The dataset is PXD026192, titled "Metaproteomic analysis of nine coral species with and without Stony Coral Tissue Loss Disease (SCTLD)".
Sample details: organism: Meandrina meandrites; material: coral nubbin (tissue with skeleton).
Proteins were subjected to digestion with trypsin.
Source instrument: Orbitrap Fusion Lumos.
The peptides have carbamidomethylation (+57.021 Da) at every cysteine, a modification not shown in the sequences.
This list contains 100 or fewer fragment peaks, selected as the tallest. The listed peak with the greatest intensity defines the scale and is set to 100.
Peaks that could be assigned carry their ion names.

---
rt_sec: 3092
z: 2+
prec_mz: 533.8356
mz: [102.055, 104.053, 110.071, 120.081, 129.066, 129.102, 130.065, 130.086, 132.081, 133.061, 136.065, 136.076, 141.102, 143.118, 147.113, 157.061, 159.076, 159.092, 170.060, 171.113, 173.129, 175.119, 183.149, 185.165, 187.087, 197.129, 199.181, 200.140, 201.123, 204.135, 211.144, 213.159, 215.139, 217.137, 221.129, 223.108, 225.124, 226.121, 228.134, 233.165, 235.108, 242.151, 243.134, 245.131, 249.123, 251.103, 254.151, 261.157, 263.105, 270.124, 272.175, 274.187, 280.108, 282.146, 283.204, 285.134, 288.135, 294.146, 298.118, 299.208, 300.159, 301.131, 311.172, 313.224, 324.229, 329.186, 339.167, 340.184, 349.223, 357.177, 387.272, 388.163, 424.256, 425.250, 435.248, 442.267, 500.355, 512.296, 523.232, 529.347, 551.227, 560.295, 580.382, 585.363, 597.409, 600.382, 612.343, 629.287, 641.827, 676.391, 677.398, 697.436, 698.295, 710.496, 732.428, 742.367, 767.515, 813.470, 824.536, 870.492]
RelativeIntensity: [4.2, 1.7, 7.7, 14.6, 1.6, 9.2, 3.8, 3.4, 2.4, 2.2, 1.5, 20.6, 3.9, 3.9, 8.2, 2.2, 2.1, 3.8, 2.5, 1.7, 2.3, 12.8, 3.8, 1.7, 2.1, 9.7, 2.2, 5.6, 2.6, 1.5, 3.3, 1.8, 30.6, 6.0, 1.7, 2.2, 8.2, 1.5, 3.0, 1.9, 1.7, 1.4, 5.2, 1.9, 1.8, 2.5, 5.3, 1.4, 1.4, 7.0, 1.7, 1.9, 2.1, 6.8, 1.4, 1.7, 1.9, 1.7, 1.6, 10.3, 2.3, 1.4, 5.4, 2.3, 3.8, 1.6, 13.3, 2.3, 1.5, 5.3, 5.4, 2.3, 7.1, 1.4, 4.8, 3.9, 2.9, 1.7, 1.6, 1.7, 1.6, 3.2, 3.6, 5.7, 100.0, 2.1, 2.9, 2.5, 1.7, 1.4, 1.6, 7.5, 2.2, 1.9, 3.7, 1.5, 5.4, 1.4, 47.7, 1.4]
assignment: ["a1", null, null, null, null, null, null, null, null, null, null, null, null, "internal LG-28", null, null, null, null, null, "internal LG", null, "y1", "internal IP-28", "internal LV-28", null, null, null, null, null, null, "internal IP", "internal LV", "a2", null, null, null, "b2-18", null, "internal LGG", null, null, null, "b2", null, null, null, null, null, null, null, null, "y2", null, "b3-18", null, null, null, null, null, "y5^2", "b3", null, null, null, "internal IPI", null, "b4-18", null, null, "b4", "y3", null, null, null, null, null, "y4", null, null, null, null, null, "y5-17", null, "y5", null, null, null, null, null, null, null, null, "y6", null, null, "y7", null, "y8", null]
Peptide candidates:
* ELGGIPILVR, 99%
Chemical formula: C49H87N13O13; Backbone bonds with an ion: 8 of 9; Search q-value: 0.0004; Precursor neutral mass: 1065.657 Da